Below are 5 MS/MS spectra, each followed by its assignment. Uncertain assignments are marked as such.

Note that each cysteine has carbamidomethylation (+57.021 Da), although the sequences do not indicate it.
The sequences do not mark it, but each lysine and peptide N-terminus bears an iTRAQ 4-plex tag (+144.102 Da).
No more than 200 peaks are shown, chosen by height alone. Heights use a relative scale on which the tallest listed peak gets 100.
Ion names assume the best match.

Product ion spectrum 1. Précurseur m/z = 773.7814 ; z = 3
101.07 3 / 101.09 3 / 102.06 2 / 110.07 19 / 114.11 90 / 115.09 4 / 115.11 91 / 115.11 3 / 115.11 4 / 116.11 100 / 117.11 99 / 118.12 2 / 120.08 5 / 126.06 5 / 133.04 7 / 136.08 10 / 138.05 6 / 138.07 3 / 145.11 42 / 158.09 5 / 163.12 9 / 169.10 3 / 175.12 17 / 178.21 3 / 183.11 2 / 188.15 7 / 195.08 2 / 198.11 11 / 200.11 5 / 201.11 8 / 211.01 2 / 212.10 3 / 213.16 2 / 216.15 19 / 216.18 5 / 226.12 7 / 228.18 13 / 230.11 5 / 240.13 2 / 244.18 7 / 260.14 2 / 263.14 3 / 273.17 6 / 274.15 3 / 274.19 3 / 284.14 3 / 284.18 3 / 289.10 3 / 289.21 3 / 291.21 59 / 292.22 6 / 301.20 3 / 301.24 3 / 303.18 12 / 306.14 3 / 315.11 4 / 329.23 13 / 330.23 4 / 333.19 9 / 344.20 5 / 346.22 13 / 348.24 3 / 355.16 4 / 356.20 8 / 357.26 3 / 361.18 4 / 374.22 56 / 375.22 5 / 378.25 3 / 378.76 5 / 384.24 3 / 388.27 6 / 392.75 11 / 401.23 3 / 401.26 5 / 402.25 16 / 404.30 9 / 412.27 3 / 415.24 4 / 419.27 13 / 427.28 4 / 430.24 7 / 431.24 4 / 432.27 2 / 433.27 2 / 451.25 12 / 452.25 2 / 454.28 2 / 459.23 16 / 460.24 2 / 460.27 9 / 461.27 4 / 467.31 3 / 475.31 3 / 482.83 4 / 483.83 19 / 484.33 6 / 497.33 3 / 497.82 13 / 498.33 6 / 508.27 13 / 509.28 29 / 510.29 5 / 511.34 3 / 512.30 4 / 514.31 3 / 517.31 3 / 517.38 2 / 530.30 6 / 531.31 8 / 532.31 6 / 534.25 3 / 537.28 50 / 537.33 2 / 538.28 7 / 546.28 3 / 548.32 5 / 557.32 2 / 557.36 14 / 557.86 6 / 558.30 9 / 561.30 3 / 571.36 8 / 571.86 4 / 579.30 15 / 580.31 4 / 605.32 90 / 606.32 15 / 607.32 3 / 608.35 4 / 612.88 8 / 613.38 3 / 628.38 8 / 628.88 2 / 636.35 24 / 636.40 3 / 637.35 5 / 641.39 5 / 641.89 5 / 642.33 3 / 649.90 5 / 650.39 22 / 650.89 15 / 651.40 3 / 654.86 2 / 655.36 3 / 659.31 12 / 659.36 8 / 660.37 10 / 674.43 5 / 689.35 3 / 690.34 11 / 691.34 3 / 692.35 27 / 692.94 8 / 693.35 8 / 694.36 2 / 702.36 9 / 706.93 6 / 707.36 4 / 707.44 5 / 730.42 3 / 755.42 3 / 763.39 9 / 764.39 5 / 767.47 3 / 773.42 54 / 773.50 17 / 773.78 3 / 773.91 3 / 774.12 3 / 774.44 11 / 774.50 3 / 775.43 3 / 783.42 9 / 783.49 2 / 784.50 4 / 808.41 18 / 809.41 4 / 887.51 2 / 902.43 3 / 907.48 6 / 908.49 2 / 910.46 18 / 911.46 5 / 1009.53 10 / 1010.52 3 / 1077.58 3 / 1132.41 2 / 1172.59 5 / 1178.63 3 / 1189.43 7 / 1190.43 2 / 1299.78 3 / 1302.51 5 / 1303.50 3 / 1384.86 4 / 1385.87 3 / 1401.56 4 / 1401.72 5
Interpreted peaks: 291.21 y1 +K, 419.27 y2 +Q, 579.30 y3 +C, 707.36 y4 +Q, 808.41 y5 +T, 907.48 y6 +V, 1077.58 y8 +GL, 1178.63 y9 +T, 512.30 b3 +RPN, 784.50 b4 +K, 392.75 b4++, 497.82 b6++ +PL, 571.36 b7++ +F, 1299.78 b9 +TG, 650.39 b9++, 706.93 b10++ +L, 274.19 y1-NH3, 401.26 y2-H2O, 402.25 y2-NH3, 689.35 y4-H2O, 690.34 y4-NH3, 384.24 b4-NH3++, 432.27 b5-H2O++, 612.88 b8-H2O++, 641.39 b9-H2O++, 773.78 p+++, 306.14 int. FTG, 101.07 Imm-Q, 120.08 Imm-F, 133.04 Imm-C(cam), 145.11 cleaved tag, 114.11 reporter ion, 115.11 reporter ion, 115.11 reporter ion, 115.11 reporter ion, 116.11 reporter ion, 117.11 reporter ion, 118.12 reporter ion iso1, 292.22 y1 iso1, 498.33 b6++ iso1, 571.86 b7++ iso1, 580.31 y3 iso1, 613.38 b8-H2O++ iso1, 641.89 b9-H2O++ iso1, 650.89 b9++ iso1, 651.40 b9++ iso2, 691.34 y4-NH3 iso1, 707.44 b10++ iso1, 809.41 y5 iso1, 908.49 y6 iso1
Proposed peptides:
1) RPNKPLFTGLVTQCQK | 0.99

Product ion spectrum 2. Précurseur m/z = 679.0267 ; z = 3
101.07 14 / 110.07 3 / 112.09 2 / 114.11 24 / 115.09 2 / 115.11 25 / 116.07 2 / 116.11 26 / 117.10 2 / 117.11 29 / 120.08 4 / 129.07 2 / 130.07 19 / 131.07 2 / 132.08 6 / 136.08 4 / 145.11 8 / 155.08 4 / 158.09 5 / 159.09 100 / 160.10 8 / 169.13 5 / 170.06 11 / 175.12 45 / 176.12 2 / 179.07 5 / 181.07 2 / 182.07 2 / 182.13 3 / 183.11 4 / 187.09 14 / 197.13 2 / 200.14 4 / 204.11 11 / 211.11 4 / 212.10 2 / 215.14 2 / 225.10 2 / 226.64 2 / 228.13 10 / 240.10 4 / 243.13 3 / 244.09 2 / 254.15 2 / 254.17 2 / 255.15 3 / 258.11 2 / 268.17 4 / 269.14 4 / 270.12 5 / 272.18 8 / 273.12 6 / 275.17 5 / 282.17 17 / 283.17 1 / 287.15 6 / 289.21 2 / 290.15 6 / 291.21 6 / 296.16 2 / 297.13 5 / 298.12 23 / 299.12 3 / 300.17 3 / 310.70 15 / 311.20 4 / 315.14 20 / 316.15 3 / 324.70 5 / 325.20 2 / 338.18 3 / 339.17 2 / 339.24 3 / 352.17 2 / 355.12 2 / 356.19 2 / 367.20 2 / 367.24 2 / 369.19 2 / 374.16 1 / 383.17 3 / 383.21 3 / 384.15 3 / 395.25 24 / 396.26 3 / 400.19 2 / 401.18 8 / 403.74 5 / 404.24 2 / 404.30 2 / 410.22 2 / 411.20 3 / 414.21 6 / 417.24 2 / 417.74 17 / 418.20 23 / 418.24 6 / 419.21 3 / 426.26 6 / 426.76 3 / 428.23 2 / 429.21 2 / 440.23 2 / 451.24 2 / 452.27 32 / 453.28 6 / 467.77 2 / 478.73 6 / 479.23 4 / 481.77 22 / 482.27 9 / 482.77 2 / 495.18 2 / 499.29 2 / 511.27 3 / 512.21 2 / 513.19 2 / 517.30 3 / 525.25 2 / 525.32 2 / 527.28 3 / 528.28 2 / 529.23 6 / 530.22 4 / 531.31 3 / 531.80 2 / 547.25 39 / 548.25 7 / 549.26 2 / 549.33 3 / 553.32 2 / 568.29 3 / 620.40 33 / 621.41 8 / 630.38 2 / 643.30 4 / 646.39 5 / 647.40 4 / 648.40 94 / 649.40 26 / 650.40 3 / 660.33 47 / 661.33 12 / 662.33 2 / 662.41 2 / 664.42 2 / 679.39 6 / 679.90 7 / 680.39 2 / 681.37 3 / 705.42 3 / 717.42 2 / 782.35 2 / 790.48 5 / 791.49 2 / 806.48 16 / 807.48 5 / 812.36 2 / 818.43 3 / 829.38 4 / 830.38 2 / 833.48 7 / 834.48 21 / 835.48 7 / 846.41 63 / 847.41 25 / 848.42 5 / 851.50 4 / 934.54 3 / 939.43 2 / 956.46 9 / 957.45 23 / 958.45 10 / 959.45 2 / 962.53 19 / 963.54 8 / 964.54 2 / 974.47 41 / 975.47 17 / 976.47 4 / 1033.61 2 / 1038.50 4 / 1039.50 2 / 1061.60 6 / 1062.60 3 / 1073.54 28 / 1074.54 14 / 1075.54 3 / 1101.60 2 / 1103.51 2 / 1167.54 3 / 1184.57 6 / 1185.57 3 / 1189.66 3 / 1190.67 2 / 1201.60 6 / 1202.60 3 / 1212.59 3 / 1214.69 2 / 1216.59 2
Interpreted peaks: 175.12 y1 +R, 290.15 y2 +D, 418.20 y3 +Q, 547.25 y4 +E, 660.33 y5 +I, 846.41 y6 +W, 974.47 y7 +Q, 1073.54 y8 +V, 1201.60 y9 +Q, 282.17 b1 +H, 395.25 b2 +L, 452.27 b3 +G, 226.64 b3++, 549.33 b4 +P, 275.17 b4++, 648.40 b5 +V, 324.70 b5++, 834.48 b6 +W, 417.74 b6++, 962.53 b7 +Q, 481.77 b7++, 1061.60 b8 +V, 531.31 b8++, 1189.66 b9 +Q, 158.09 y1-NH3, 273.12 y2-NH3, 400.19 y3-H2O, 401.18 y3-NH3, 529.23 y4-H2O, 530.22 y4-NH3, 643.30 y5-NH3, 829.38 y6-NH3, 956.46 y7-H2O, 957.45 y7-NH3, 478.73 y7-H2O++, 1184.57 y9-NH3, 630.38 b5-H2O, 254.17 a1, 620.40 a5, 806.48 a6, 934.54 a7, 155.08 int. GP, 169.13 int. PV-CO, 197.13 int. PV, 200.14 int. QV-CO, 215.14 int. IE-CO, 228.13 int. QV, 240.10 int. EQ-H2O, 243.13 int. IE, 244.09 int. QD, 254.15 int. GPV, 258.11 int. EQ, 268.17 int. LGP, 272.18 int. WI-CO, 287.15 int. WQ-CO, 300.17 int. WI, 315.14 int. WQ, 356.19 int. QVQ, 367.24 int. LGPV, 383.21 int. PVW, 411.20 int. WIE-H2O, 414.21 int. VWQ, 428.23 int. QWI, 429.21 int. WIE, 440.23 int. GPVW, 511.27 int. PVWQ, 101.07 Imm-Q, 110.07 Imm-H, 112.09 Imm-R-NH3, 159.09 Imm-W, 145.11 cleaved tag, 114.11 reporter ion, 115.11 reporter ion, 116.11 reporter ion, 117.10 reporter ion, 117.11 reporter ion, 160.10 Imm-W iso1, 176.12 y1 iso1, 283.17 b1 iso1, 316.15 int. WQ iso1, 325.20 b5++ iso1, 396.26 b2 iso1, 418.24 b6++ iso1, 419.21 y3 iso1, 453.28 b3 iso1, 479.23 y7-H2O++ iso1, 482.27 b7++ iso1, 482.77 b7++ iso2, 531.80 b8++ iso1, 548.25 y4 iso1, 549.26 y4 iso2, 621.41 a5 iso1, 649.40 b5 iso1, 650.40 b5 iso2, 661.33 y5 iso1, 662.33 y5 iso2, 807.48 a6 iso1, 830.38 y6-NH3 iso1, 835.48 b6 iso1, 847.41 y6 iso1, 848.42 y6 iso2, 958.45 y7-NH3 iso1, 959.45 y7-NH3 iso2, 963.54 b7 iso1, 964.54 b7 iso2, 975.47 y7 iso1, 976.47 y7 iso2, 1062.60 b8 iso1, 1074.54 y8 iso1, 1075.54 y8 iso2, 1185.57 y9-NH3 iso1, 1190.67 b9 iso1, 1202.60 y9 iso1
Proposed peptides:
1) HLGPVWQVQWIEQDR | 0.99

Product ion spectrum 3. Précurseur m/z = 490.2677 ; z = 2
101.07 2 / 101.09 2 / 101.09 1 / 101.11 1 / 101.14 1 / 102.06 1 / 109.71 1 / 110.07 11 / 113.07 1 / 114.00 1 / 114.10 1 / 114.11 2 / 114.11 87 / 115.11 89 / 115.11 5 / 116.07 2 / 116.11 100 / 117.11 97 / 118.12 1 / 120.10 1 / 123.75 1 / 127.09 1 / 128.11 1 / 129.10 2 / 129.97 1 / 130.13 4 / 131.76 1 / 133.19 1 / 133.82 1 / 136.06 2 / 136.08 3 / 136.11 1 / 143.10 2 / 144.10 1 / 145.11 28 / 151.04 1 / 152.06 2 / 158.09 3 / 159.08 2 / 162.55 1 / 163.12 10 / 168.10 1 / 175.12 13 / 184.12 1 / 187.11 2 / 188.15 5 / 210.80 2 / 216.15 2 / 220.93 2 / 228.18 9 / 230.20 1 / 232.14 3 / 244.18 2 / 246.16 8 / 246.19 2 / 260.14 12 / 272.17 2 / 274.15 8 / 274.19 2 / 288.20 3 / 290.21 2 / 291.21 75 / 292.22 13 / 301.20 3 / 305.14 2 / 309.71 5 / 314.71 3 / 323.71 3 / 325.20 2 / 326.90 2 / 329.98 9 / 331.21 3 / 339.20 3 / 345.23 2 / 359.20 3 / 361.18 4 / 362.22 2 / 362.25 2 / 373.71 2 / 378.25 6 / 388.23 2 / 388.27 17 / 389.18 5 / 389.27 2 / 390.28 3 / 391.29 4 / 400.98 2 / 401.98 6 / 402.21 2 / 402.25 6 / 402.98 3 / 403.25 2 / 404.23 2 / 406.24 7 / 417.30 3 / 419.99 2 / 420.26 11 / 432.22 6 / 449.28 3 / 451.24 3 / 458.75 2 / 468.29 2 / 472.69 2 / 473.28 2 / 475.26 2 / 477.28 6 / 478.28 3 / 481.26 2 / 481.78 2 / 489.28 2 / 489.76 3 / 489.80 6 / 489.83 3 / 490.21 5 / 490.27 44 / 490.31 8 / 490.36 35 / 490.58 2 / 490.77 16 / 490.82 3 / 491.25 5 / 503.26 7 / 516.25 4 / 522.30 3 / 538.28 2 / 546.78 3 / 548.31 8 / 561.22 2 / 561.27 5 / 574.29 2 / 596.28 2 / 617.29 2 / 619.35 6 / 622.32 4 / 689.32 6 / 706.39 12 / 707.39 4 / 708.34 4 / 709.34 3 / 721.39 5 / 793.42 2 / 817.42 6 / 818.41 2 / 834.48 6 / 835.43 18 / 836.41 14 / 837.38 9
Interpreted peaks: 291.21 y1 +K, 406.24 y2 +D, 477.28 y3 +A, 548.31 y4 +A, 619.35 y5 +A, 706.39 y6 +S, 274.15 b1 +E, 361.18 b2 +S, 432.22 b3 +A, 503.26 b4 +A, 574.29 b5 +A, 689.32 b6 +D, 274.19 y1-NH3, 388.23 y2-H2O, 246.16 a1, 404.23 a3, 475.26 a4, 481.26 p-H2O++, 490.27 p++, 102.06 Imm-E, 145.11 cleaved tag, 114.11 reporter ion, 114.11 reporter ion, 115.11 reporter ion, 115.11 reporter ion, 116.11 reporter ion, 117.11 reporter ion, 118.12 reporter ion iso1, 292.22 y1 iso1, 478.28 y3 iso1, 707.39 y6 iso1
Proposed peptides:
1) ESAAADK | 0.99

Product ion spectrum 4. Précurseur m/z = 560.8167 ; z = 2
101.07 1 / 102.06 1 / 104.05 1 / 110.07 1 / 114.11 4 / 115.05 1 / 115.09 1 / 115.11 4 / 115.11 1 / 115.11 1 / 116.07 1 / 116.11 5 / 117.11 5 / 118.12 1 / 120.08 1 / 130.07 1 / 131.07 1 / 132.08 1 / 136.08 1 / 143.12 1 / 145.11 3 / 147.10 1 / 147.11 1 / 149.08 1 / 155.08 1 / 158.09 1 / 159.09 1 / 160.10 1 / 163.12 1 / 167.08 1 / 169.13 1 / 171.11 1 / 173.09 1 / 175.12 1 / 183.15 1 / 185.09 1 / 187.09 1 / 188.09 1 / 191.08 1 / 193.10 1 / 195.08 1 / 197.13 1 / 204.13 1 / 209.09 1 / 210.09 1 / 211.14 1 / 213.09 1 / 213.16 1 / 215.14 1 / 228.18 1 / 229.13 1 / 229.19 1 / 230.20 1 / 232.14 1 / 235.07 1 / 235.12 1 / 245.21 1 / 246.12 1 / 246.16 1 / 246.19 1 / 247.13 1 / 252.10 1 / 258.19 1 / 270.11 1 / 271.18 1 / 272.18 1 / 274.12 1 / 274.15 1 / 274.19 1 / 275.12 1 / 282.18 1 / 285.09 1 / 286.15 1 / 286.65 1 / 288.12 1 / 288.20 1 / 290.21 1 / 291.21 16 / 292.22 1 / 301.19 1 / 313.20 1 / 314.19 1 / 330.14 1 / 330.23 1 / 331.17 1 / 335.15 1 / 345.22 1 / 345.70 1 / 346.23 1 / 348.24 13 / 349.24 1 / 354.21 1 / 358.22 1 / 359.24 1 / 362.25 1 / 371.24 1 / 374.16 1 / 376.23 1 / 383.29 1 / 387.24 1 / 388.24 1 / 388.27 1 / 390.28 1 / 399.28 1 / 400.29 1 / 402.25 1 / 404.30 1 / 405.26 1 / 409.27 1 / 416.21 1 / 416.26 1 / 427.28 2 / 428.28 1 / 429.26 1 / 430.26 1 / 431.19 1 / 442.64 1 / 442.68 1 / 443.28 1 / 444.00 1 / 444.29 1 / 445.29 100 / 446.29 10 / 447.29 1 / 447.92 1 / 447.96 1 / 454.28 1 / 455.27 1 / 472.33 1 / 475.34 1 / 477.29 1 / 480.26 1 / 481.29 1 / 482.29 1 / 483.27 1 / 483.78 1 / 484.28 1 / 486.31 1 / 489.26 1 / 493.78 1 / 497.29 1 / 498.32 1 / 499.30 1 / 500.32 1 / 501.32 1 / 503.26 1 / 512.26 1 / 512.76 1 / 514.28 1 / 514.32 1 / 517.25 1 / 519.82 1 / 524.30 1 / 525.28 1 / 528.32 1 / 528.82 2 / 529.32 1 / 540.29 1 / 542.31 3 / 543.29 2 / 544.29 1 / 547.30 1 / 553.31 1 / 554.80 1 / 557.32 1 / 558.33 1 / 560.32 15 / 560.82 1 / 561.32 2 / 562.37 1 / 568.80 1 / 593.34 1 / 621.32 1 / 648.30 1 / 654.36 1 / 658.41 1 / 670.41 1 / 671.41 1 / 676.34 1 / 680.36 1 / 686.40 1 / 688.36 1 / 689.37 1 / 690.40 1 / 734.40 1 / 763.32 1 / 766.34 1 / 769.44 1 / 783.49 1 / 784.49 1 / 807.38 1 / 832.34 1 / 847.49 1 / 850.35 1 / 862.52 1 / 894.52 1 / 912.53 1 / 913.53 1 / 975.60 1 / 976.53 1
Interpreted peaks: 175.12 y1 +R, 288.20 y2 +L, 621.32 y4 +WM(ox), 734.40 y5 +L, 847.49 y6 +L, 274.15 b1 +E, 387.24 b2 +L, 500.32 b3 +L, 686.40 b4 +W, 158.09 y1-NH3, 271.18 y2-NH3, 371.24 y3-CH4SO, 557.32 y4-CH4SO, 670.41 y5-CH4SO, 783.49 y6-CH4SO, 769.44 b5-CH4SO, 246.16 a1, 359.24 a2, 472.33 a3, 658.41 a4, 528.82 p-CH4SO++, 560.82 p++, 102.06 Imm-E, 104.05 Imm-M, 159.09 Imm-W, 145.11 cleaved tag, 114.11 reporter ion, 115.11 reporter ion, 115.11 reporter ion, 115.11 reporter ion, 116.11 reporter ion, 117.11 reporter ion, 118.12 reporter ion iso1, 160.10 Imm-W iso1, 501.32 b3 iso1, 529.32 p-CH4SO++ iso1, 558.33 y4-CH4SO iso1, 671.41 y5-CH4SO iso1, 784.49 y6-CH4SO iso1
Proposed peptides:
1) ELLWM(ox)LR | 0.60

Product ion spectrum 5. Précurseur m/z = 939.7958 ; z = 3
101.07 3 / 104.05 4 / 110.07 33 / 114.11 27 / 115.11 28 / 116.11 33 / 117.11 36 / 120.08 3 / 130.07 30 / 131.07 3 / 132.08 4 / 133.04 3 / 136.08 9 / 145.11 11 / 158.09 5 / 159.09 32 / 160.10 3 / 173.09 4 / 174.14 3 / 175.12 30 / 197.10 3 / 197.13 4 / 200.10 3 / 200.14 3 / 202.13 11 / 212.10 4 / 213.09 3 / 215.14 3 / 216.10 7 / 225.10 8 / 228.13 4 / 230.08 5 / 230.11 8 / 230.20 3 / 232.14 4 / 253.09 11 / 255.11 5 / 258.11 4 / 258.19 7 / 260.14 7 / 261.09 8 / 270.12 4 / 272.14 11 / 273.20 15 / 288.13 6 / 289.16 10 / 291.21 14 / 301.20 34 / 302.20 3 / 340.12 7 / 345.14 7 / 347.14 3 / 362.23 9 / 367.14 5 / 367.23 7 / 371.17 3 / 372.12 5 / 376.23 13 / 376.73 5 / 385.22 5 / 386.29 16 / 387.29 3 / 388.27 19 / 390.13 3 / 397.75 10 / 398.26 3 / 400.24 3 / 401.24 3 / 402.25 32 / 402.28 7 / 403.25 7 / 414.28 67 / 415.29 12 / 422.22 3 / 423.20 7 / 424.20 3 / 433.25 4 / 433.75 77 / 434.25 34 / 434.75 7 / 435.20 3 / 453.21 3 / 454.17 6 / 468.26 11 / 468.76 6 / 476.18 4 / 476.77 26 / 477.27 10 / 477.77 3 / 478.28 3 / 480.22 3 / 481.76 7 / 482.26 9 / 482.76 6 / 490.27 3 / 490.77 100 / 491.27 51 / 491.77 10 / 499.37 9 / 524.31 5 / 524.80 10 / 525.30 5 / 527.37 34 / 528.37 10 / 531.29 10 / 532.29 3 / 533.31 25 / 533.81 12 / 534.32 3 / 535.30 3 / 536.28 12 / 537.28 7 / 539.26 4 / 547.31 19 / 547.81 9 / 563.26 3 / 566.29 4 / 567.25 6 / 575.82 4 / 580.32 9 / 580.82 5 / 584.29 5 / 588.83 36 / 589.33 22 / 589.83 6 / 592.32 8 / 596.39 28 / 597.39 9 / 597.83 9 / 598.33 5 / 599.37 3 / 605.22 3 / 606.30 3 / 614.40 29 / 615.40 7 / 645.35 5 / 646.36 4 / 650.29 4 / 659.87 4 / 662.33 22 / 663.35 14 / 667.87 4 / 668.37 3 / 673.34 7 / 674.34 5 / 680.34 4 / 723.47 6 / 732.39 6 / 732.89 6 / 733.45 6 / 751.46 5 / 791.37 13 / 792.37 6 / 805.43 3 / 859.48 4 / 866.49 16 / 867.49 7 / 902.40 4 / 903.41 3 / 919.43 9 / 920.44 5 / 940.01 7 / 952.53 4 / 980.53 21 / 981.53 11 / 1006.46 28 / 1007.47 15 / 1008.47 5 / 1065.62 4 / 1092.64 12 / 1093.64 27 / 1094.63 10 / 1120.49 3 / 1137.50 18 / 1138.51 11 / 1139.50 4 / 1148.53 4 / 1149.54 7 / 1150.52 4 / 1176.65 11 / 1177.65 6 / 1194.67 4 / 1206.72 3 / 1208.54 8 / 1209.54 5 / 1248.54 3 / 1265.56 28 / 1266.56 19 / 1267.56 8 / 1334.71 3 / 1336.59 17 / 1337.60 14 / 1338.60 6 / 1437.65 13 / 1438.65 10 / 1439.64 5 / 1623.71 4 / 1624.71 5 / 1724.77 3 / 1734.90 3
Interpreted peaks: 175.12 y1 +R, 289.16 y2 +N, 402.25 y3 +I, 531.29 y4 +E, 662.33 y5 +M, 791.37 y6 +E, 919.43 y7 +Q, 1006.46 y8 +S, 1137.50 y9 +M, 1208.54 y10 +A, 1265.56 y11 +G, 1336.59 y12 +A, 1437.65 y13 +T, 1623.71 y14 +W, 1724.77 y15 +T, 202.13 b1 +G, 301.20 b2 +V, 414.28 b3 +L, 527.37 b4 +L, 614.40 b5 +S, 751.46 b6 +H, 376.23 b6++, 866.49 b7 +D, 433.75 b7++, 980.53 b8 +N, 490.77 b8++, 547.31 b9++ +I, 1194.67 b10 +T, 597.83 b10++, 805.43 b14++, 158.09 y1-NH3, 272.14 y2-NH3, 385.22 y3-NH3, 902.40 y7-NH3, 1248.54 y11-NH3, 596.39 b5-H2O, 733.45 b6-H2O, 367.23 b6-H2O++, 481.76 b8-H2O++, 482.26 b8-NH3++, 1176.65 b10-H2O, 588.83 b10-H2O++, 732.39 b12-H2O++, 174.14 a1, 273.20 a2, 386.29 a3, 499.37 a4, 723.47 a6, 952.53 a8, 173.09 int. TA, 197.10 int. SH-CO, 197.13 int. IT-H2O, 200.10 int. AGA, 200.14 int. NI-CO, 212.10 int. TAG-H2O, 215.14 int. IT, 216.10 int. SQ, 225.10 int. SH, 228.13 int. NI, 230.08 int. DN, 230.11 int. TAG, 253.09 int. HD, 258.11 int. QE, 260.14 int. TW-CO, 261.09 int. EM, 270.12 int. TW-H2O, 288.13 int. TW, 340.12 int. SHD, 345.14 int. SQE, 347.14 int. MSQ, 367.14 int. HDN, 372.12 int. EME-H2O, 390.13 int. EME, 453.21 int. LSHD, 454.17 int. SHDN, 476.18 int. MSQE, 480.22 int. HDNI, 101.07 Imm-Q, 104.05 Imm-M, 110.07 Imm-H, 159.09 Imm-W, 145.11 cleaved tag, 114.11 reporter ion, 115.11 reporter ion, 116.11 reporter ion, 117.11 reporter ion, 160.10 Imm-W iso1, 302.20 b2 iso1, 376.73 b6++ iso1, 387.29 a3 iso1, 403.25 y3 iso1, 415.29 b3 iso1, 434.25 b7++ iso1, 434.75 b7++ iso2, 482.76 b8-NH3++ iso1, 491.27 b8++ iso1, 491.77 b8++ iso2, 528.37 b4 iso1, 532.29 y4 iso1, 547.81 b9++ iso1, 589.33 b10-H2O++ iso1, 589.83 b10-H2O++ iso2, 597.39 b5-H2O iso1, 598.33 b10++ iso1, 615.40 b5 iso1, 732.89 b12-H2O++ iso1, 792.37 y6 iso1, 867.49 b7 iso1, 903.41 y7-NH3 iso1, 920.44 y7 iso1, 981.53 b8 iso1, 1007.47 y8 iso1, 1008.47 y8 iso2, 1138.51 y9 iso1, 1139.50 y9 iso2, 1177.65 b10-H2O iso1, 1209.54 y10 iso1, 1266.56 y11 iso1, 1267.56 y11 iso2, 1337.60 y12 iso1, 1338.60 y12 iso2, 1438.65 y13 iso1, 1439.64 y13 iso2, 1624.71 y14 iso1
Proposed peptides:
1) GVLLSHDNITWTAGAMSQEMEINR | 0.99

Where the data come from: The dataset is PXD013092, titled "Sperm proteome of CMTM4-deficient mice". Sample: Mus musculus. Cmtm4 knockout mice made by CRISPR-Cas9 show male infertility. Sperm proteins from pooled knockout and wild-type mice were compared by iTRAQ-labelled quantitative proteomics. The sample: material: sperm; itraq mix: Cmtm4 knockout and wild type. The proteins were cleaved with trypsin. Measurements were performed with Q Exactive as the instrument.